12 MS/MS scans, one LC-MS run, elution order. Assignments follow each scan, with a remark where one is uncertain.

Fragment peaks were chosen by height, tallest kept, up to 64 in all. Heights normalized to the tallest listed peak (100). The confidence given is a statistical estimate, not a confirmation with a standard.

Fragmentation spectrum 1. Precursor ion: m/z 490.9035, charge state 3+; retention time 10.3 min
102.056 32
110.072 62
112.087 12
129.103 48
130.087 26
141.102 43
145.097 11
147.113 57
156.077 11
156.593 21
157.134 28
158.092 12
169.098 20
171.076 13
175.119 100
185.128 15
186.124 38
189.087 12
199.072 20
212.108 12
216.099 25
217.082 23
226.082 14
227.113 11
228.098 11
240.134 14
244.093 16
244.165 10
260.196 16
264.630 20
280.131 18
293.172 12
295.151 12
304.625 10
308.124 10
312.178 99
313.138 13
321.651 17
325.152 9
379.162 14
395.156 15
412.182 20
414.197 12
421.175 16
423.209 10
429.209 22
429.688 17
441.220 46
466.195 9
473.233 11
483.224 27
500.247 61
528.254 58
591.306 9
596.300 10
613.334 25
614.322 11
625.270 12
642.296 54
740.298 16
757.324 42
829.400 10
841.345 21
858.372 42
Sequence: NEK[+57.0215]AITDNSEHR, 75%
Identified fragments: E immonium = 102.056, H immonium = 110.072, R-NH3 immonium = 112.087, y2++ = 156.593, AI-CO internal = 157.134, y1-NH3 = 158.092, y1 = 175.119, AI internal = 185.128, TD-CO internal = 189.087, TD-H2O internal = 199.072, y3-H2O++ = 212.108, a2 = 216.099, TD internal = 217.082, b2-H2O = 226.082, b2 = 244.093, y4++ = 264.630, y2-NH3 = 295.151, y2 = 312.178, y5-NH3++ = 313.138, y5++ = 321.651, y6++ = 379.162, b3-NH3 = 412.182, y7-NH3++ = 421.175, y3-H2O = 423.209, b3 = 429.209, y7++ = 429.688, y3 = 441.220, b4-NH3 = 483.224, b4 = 500.247, y4 = 528.254, b5-NH3 = 596.300, b5 = 613.334, y5-NH3 = 625.270, y5 = 642.296, y6-NH3 = 740.298, y6 = 757.324, b7 = 829.400, y7-NH3 = 841.345, y7 = 858.372

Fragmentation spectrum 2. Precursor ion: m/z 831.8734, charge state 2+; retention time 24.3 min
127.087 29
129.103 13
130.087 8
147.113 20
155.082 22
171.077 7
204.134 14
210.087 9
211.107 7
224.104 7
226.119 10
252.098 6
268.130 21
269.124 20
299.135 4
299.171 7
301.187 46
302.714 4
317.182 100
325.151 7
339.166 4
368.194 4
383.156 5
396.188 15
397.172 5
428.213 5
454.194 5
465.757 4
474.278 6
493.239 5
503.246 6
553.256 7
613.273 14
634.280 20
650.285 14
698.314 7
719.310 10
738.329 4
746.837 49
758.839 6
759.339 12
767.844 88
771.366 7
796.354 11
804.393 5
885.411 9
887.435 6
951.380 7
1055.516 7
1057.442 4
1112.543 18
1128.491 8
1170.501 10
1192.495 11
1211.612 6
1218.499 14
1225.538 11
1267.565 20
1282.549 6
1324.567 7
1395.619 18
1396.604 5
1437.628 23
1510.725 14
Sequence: AGPP[+15.9949]GPP[+15.9949]GDNGPNGEP[+15.9949]GK, 75%
Identified fragments: GP-CO internal = 127.087, y1-H2O = 129.103, y1-NH3 = 130.087, y1 = 147.113, GP internal = 155.082, P[+15.9949]G internal = 171.077, y2 = 204.134, PP[+15.9949] internal = 211.107, b3 = 226.119, GPP[+15.9949] internal = 268.130, NGP internal = 269.124, y3-H2O = 299.171, y3 = 317.182, GPP[+15.9949]G internal = 325.151, b4 = 339.166, a5 = 368.194, PP[+15.9949]GD internal = 383.156, b5 = 396.188, y4-H2O = 428.213, b6 = 493.239, y5 = 503.246, y13++ = 634.280, y15++ = 719.310, y16-H2O++ = 758.839, y16++ = 767.844, y8 = 771.366, y17++ = 796.354, y9 = 885.411, y12 = 1170.501, y13 = 1267.565, y14 = 1324.567, y15 = 1437.628

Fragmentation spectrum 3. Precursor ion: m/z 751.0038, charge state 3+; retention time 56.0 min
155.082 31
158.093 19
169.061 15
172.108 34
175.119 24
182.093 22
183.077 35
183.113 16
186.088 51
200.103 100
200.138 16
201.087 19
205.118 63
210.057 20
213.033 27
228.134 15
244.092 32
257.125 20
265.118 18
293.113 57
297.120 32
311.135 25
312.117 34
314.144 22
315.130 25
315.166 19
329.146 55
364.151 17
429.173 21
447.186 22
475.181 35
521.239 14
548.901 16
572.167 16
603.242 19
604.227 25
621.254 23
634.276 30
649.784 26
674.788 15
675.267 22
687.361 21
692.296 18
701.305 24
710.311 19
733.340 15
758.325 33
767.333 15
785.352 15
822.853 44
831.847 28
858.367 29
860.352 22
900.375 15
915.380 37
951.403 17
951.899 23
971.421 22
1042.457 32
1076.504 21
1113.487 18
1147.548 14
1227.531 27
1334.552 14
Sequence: QAEYEAADARDQANEANAQVS, 90%
Modified residues: none | Chemical formula: C90H139N29O39 | Error: +4.9 ppm | Protein: Myosin-4 (unc-54, P02566) | Taxon: Caenorhabditis elegans | Order taken from the database: Q1-A2, Y4-E5, A7-Q12, A16-Q19, V20-S21
Identified fragments: AN-CO internal = 158.093, a2 = 172.108, b2-H2O = 182.093, b2-NH3 = 183.077, AN internal = 186.088, b2 = 200.103, QV-CO internal = 200.138, AE internal = 201.087, y2 = 205.118, QV internal = 228.134, DQ internal = 244.092, ANA internal = 257.125, EY-CO internal = 265.118, EY internal = 293.113, b3-H2O = 311.135, b3-NH3 = 312.117, QAN internal = 314.144, DQA internal = 315.130, y3-H2O = 315.166, b3 = 329.146, AEY internal = 364.151, DQAN internal = 429.173, b4-NH3 = 475.181, b5-H2O = 603.242, b5-NH3 = 604.227, b5 = 621.254, b12++ = 674.788, b6-NH3 = 675.267, b6 = 692.296, y7-NH3 = 701.305, b13++ = 710.311, b14-H2O++ = 758.325, b14++ = 767.333, b15-H2O++ = 822.853, b15++ = 831.847, b16-H2O++ = 858.367, b18-NH3++ = 951.403, b18-NH3++ iso1 = 951.899

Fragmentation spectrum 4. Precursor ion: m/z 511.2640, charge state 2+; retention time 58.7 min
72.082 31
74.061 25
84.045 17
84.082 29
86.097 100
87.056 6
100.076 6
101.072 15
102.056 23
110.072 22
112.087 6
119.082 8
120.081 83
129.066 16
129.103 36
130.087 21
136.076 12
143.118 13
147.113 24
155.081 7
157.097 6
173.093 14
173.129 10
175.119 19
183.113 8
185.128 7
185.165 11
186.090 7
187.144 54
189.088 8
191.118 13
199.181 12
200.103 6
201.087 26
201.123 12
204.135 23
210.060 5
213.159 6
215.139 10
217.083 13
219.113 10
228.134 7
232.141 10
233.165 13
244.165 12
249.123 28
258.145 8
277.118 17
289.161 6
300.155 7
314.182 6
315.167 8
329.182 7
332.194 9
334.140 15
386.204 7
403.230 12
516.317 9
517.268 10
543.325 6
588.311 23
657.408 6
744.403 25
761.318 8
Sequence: FEGVAGVEGR isolated at M+1, 80%
Identified fragments: V immonium = 72.082, E-H2O immonium = 84.045, E immonium = 102.056, R-NH3 immonium = 112.087, F immonium = 120.081, y1 = 175.119, GVA internal = 228.134, y2 = 232.141, a2 = 249.123, b2 = 277.118, b3 = 334.140, y6 = 588.311, y8 = 744.403

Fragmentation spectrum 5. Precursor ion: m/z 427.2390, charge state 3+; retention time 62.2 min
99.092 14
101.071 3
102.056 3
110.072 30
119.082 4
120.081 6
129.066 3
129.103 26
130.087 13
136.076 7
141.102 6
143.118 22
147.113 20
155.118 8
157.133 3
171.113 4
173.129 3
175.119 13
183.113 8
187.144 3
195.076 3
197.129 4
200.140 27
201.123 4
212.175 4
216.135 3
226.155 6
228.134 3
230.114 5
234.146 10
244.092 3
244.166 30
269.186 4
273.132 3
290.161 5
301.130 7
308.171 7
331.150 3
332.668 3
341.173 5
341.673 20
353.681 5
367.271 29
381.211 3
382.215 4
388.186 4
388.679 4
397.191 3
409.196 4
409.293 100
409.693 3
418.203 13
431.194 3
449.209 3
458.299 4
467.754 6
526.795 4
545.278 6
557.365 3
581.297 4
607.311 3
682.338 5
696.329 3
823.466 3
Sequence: NITQEHVTLPK, 99%
Modified residues: none | Chemical formula: C56H94N16O18 | Error: +1.5 ppm | Protein: Ribosome biogenesis protein NOP53 (Y39B6A.33, Q9NEU5) | Taxon: Caenorhabditis elegans | Order taken from the database: N1-I2, T3-Q4, E5-H6, T8-L9
Identified fragments: Q immonium = 101.071, E immonium = 102.056, H immonium = 110.072, y1-H2O = 129.103, y1-NH3 = 130.087, y1 = 147.113, a2 = 200.140, y2-H2O = 226.155, b2 = 228.134, y2 = 244.166, y4 = 458.299, y8-NH3++ = 467.754, y9++ = 526.795, y5 = 557.365, y7 = 823.466

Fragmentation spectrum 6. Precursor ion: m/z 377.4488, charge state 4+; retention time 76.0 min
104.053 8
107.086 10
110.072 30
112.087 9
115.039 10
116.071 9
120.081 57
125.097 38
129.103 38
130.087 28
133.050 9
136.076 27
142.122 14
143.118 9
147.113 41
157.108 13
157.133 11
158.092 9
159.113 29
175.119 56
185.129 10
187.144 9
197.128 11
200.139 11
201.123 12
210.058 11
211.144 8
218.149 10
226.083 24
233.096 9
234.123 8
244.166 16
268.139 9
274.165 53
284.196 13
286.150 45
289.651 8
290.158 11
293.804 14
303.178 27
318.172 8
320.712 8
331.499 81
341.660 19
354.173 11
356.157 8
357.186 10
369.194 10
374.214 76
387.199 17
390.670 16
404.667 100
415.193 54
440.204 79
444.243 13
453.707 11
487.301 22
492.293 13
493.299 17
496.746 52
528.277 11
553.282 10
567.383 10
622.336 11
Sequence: no peptide assigned

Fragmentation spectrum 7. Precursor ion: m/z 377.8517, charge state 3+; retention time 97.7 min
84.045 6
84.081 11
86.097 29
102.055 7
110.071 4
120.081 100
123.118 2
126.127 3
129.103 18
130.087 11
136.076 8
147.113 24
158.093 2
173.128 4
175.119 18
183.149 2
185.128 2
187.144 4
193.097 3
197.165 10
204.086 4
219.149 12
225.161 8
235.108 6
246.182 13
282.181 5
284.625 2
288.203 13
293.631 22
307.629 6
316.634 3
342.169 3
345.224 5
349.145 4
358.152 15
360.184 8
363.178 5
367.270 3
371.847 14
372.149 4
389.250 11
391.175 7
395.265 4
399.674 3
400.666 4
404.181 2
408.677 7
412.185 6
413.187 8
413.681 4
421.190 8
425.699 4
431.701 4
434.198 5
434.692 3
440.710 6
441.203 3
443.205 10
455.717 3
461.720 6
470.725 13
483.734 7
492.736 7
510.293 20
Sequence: FVSLEETIR with a calcium ion in place of two protons (+37.947 Da) (unlocalised), 90%
Protein: ATP synthase subunit beta, mitochondrial (atp-2, P46561) | Taxon: Caenorhabditis elegans
Identified fragments: E-H2O immonium = 84.045, L/I immonium = 86.097, E immonium = 102.055, F immonium = 120.081, y1-NH3 = 158.093, y1 = 175.119, a2 = 219.149, y2 = 288.203, precursor-H2O+++ = 371.847, y3 = 389.250, y6-NH3++ = 391.175, y7-H2O++ = 434.198, y7-NH3++ = 434.692, y7++ = 443.205, y8-H2O++ = 483.734, y8++ = 492.736

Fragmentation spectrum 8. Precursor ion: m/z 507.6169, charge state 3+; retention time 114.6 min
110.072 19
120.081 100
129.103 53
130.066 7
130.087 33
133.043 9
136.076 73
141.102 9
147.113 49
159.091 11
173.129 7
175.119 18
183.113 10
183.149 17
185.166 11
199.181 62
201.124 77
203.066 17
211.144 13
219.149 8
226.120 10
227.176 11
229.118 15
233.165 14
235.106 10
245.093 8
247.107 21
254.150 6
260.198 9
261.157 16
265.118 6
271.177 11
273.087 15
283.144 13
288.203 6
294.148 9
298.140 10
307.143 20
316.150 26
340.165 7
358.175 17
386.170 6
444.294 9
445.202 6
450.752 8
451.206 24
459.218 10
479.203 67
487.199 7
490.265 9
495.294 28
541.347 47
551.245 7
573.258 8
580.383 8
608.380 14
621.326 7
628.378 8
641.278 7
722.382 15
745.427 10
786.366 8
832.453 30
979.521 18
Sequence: LLSDLFSGK[+57.0215]ELNK, 70%
Identified fragments: F immonium = 120.081, y1-H2O = 129.103, y1-NH3 = 130.087, y1 = 147.113, a2 = 199.181, b2 = 227.176, y2 = 261.157, LSD-H2O internal = 298.140, LSD internal = 316.150, SGK[+57.0215]E internal = 459.218, y8++ = 490.265, y6 = 745.427, y7 = 832.453, y8 = 979.521

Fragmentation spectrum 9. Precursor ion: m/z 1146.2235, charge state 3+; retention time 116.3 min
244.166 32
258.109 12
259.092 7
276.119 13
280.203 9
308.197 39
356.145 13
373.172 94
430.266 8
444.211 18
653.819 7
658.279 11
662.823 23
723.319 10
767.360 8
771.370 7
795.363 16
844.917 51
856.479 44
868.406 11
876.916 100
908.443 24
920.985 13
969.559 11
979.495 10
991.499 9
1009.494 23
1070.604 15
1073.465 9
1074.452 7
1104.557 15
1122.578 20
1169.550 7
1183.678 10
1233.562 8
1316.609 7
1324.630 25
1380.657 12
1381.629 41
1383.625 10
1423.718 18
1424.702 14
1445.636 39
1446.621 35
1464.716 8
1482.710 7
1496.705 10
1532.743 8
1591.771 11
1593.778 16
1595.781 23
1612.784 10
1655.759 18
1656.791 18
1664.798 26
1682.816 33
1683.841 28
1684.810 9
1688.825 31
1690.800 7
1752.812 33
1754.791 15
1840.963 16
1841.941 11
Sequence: LTNAEEHLTISDVSTAPPIPDTM[+15.9949]RQEQAPQE isolated at M+2, 90%
Modified residues: oxidation on M23 | Chemical formula: C144H232N40O55S | Protein: RNA polymerase II transcription factor SIII p18 subunit (elb-1, G5ECR7) | Taxon: Caenorhabditis elegans | Order taken from the database: L1-H7, S11-D12, S14-A16, P18-I19, P20-D21, T22-Q27, Q30-E31
Identified fragments: y2-H2O = 258.109, y2-NH3 = 259.092, y2 = 276.119, PPI internal = 308.197, y3-NH3 = 356.145, y3 = 373.172, y4 = 444.211, b12-H2O++ = 653.819, b12++ = 662.823, y12++ = 723.319, b7 = 795.363, y15-CH4SO++ = 844.917, y15-NH3++ = 868.406, y15++ = 876.916, b8 = 908.443, b9-H2O = 991.499, b9 = 1009.494, b10-H2O = 1104.557, b10 = 1122.578, y10-CH4SO = 1169.550, y10 = 1233.562, b12 = 1324.630, y25-NH3++ = 1380.657, y12-CH4SO = 1381.629, b13 = 1423.718, y12 = 1445.636, y14-CH4SO = 1591.771, b15-H2O = 1593.778, y14 = 1655.759, b16-H2O = 1664.798, b16 = 1682.816, y15-CH4SO = 1688.825, y15 = 1752.812

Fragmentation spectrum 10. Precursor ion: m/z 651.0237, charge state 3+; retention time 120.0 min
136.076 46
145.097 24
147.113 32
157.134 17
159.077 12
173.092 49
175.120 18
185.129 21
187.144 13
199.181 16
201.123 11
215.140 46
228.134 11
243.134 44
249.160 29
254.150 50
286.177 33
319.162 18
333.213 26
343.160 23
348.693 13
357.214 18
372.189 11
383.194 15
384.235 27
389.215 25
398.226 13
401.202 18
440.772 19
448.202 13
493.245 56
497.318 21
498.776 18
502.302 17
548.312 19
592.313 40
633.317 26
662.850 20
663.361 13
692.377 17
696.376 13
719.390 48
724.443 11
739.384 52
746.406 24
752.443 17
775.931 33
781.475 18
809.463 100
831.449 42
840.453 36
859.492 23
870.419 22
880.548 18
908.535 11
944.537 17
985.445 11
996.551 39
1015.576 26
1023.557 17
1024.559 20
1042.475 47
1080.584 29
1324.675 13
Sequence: GTIEILNDVHLIK[+57.0215]EGDK, 90%
Modified residues: carbamidomethylation on K13 | Chemical formula: C85H143N23O29 | Error: +3.6 ppm | Protein: Large ribosomal subunit protein uL10 (rplp-0, Q93572) | Taxon: Caenorhabditis elegans | Order taken from the database: G1-T2, N7-D8, G15-D16
Identified fragments: y1 = 147.113, b2 = 159.077, b3-H2O = 254.150, y3 = 319.162, LND internal = 343.160, K[+57.0215]EG internal = 372.189, b4-H2O = 383.194, b4 = 401.202, y4 = 448.202, y8++ = 498.776, y9++ = 548.312, y5 = 633.317, y11++ = 662.850, y12++ = 719.390, y6 = 746.406, y13++ = 775.931, y14-H2O++ = 831.449, y14++ = 840.453, y7 = 859.492, y8 = 996.551, y11 = 1324.675

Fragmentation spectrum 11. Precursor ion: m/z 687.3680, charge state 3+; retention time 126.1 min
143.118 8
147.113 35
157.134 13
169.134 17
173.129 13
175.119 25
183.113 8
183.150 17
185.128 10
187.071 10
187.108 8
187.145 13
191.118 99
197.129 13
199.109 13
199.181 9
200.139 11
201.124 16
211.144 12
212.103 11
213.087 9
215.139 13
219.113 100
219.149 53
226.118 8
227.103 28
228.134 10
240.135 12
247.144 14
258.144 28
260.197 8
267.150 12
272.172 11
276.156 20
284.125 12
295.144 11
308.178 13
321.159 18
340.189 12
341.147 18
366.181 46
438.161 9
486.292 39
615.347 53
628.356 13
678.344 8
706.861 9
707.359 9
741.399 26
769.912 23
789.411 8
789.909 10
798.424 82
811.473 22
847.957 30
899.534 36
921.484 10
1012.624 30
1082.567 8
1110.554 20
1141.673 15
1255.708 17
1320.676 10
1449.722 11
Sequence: AFFVGGPENELGTRVPIEK, 99%
Modified residues: none | Chemical formula: C94H146N24O28 | Error: +4.0 ppm | Protein: Fumarylacetoacetase (fah-1, Q94272) | Taxon: Caenorhabditis elegans | Order taken from the database: A1-F2, P7-E8, G12-V15, P16-I17
Identified fragments: y1 = 147.113, VP-CO internal = 169.134, PI-CO internal = 183.150, a2 = 191.118, VP internal = 197.129, PE-CO internal = 199.109, PI internal = 211.144, GGP internal = 212.103, b2 = 219.113, FV-CO internal = 219.149, PE internal = 227.103, FV internal = 247.144, y2-H2O = 258.144, FF-CO internal = 267.150, y2 = 276.156, GPE internal = 284.125, FF internal = 295.144, PIE internal = 340.189, PEN internal = 341.147, b3 = 366.181, y4 = 486.292, y11++ = 628.356, y13++ = 741.399, y14++ = 769.912, y15-H2O++ = 789.411, y15-NH3++ = 789.909, y15++ = 798.424, y16++ = 847.957, y8 = 899.534, y17++ = 921.484, y9 = 1012.624, y10 = 1141.673, y11 = 1255.708

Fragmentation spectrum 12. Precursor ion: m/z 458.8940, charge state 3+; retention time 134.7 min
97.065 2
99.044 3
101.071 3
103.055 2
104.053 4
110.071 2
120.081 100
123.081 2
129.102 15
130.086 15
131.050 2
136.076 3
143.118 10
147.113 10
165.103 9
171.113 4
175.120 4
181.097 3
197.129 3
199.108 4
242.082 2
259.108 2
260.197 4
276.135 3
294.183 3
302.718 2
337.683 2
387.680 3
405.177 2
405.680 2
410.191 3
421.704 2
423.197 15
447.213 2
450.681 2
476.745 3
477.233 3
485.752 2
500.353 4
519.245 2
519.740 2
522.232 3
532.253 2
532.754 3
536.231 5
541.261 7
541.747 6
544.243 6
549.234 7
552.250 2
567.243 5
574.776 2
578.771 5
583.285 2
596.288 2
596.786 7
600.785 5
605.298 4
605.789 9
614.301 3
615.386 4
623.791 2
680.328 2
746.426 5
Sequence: FQEFVLDPTLK plus a calcium ion in place of two protons (+37.947 Da), site not determined, 90%
Protein: Oligomycin sensitivity conferral protein (atp-3, Q7JNG1) | Taxon: Caenorhabditis elegans
Identified fragments: Q immonium = 101.071, F immonium = 120.081, y1-H2O = 129.102, y1-NH3 = 130.086, y1 = 147.113, PT-CO internal = 171.113, PT-H2O internal = 181.097, PT internal = 199.108, b2-NH3 = 259.108, y2 = 260.197, b2 = 276.135, b3 = 405.177, y8-H2O++ = 476.745, y8-NH3++ = 477.233, y8++ = 485.752, y9-H2O++ = 541.261, b4 = 552.250, y10-H2O++ = 605.298, y10-NH3++ = 605.789, y10++ = 614.301

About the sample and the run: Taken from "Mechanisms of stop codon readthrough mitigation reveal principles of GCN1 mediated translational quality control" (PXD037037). Species in the dataset: Caenorhabditis elegans and Homo sapiens. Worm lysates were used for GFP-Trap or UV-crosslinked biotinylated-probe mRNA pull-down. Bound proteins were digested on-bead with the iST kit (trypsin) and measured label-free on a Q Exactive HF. The protease used was trypsin. Recorded with HCD fragmentation (instrument: Q Exactive HF).